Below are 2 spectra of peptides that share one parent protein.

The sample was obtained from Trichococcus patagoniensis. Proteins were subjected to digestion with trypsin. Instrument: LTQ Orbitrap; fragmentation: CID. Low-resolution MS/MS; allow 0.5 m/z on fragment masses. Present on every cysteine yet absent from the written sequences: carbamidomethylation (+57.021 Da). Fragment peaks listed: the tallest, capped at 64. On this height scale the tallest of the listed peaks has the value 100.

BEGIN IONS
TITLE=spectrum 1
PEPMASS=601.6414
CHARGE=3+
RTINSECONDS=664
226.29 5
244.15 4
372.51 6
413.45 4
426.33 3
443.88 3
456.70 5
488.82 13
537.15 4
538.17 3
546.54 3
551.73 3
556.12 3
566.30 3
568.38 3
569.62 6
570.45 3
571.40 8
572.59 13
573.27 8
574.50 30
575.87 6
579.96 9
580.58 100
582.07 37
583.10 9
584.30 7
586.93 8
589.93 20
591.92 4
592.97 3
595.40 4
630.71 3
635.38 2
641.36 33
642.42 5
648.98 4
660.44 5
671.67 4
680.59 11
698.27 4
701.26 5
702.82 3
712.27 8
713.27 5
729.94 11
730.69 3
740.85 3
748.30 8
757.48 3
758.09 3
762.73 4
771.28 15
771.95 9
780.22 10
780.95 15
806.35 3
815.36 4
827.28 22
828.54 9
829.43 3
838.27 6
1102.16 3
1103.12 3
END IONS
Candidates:
#1 RQQLDADM(ox)QKEVTPK - 0.99
Peak identities:
m/z 244.15: y2
m/z 573.27: y5
m/z 701.26: y6
m/z 488.82: y8 2+
m/z 582.07: y10 2+
m/z 641.36: b5
m/z 712.27: b6
m/z 827.28: b7
m/z 551.73: b9 2+
m/z 680.59: b11 2+
m/z 729.94: b12 2+
m/z 780.22: b13 2+
m/z 771.28: b13-H2O 2+
m/z 642.42: b5 M+1

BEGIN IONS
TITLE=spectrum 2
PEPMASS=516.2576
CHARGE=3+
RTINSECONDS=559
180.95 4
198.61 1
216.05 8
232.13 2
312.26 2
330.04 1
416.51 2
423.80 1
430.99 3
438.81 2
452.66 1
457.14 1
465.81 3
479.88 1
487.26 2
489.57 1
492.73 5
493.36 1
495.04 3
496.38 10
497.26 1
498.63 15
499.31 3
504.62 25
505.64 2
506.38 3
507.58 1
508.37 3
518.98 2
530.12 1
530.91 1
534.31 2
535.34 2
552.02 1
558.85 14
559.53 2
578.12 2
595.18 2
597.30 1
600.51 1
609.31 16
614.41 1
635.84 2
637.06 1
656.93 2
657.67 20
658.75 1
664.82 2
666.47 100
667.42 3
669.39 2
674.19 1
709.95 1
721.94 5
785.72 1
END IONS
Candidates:
#1 SQNTGEVSREGVQR - 0.99
Peak identities:
m/z 416.51: y7 2+
m/z 465.81: y8 2+
m/z 558.85: y10 2+
m/z 609.31: y11 2+
m/z 666.47: y12 2+
m/z 216.05: b2
m/z 430.99: b4
m/z 657.67: y12-H2O 2+ or y12-NH3 2+

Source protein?
ATP-dependent protease ATPase subunit HslU (hslU, A0A2T5IKV0).

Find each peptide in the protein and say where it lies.
RQQLDADMQKEVTPK (40-54), SQNTGEVSREGVQR (292-305).

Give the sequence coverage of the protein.
The sequence coverage is 29 of 469 residues, equal to 6%.